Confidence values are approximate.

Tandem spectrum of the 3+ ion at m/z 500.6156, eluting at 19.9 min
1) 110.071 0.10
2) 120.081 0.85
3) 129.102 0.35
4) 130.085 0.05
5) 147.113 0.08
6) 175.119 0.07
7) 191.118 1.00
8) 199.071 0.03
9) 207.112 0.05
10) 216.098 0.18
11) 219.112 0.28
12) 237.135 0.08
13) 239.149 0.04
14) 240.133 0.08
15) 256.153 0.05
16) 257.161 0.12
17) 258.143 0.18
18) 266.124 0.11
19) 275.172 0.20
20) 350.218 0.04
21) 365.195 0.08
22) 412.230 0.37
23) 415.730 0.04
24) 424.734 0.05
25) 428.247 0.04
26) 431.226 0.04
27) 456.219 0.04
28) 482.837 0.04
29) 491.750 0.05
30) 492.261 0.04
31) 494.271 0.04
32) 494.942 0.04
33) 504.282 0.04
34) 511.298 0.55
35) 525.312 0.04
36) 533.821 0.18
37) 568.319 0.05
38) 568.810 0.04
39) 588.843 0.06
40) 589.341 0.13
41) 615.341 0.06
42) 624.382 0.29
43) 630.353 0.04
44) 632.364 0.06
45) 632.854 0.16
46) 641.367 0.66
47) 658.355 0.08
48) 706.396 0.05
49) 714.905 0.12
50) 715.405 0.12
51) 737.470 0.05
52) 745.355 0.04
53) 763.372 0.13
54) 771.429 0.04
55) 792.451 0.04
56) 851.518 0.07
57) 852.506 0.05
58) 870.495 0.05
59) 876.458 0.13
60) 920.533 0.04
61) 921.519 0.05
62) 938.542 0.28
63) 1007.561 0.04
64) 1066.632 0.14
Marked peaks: imm(H) at 110.071; imm(F) at 120.081; y1-H2O at 129.102; y1-NH3 at 130.085; y1 at 147.113; a2 at 191.118; internal SQ at 216.098; b2 at 219.112; internal VH at 237.135; y4²⁺ at 256.153; y2-H2O at 257.161; y2-NH3 at 258.143; internal HQ at 266.124; y2 at 275.172; internal IVH at 350.218; internal VHQ at 365.195; y3 at 412.230; internal SNLI at 428.247; internal SQKS at 431.226; y4-NH3 at 494.271; prec-NH3³⁺ at 494.942; y4 at 511.298; y9-NH3²⁺ at 525.312; y9²⁺ at 533.821; y10-H2O²⁺ at 588.843; y10-NH3²⁺ at 589.341; y5 at 624.382; y11-H2O²⁺ at 632.364; y11-NH3²⁺ at 632.854; y11²⁺ at 641.367; y12²⁺ at 714.905; y12²⁺ 13C at 715.405; y6 at 737.470; b7 at 763.372; y7 at 851.518; b8 at 876.458; y8-H2O at 920.533; y8-NH3 at 921.519; y8 at 938.542; y9 at 1066.632
Proposed peptide: AFSQKSNLIVHQK
Probability: 99%
Lower-ranked matches: none
Mods: none
Molecular formula: C67H110N20O19
Monoisotopic mass: 1498.8256 Da
Intensity explained: 87%
Backbone bonds with an ion: 11 of 12
Precursor neutral mass: 1498.825 Da
Order not shown by the fragments: S3-Q4

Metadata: Sample conditions: run type: standard. Frag. method: HCD. The sample consists of synthetic peptides.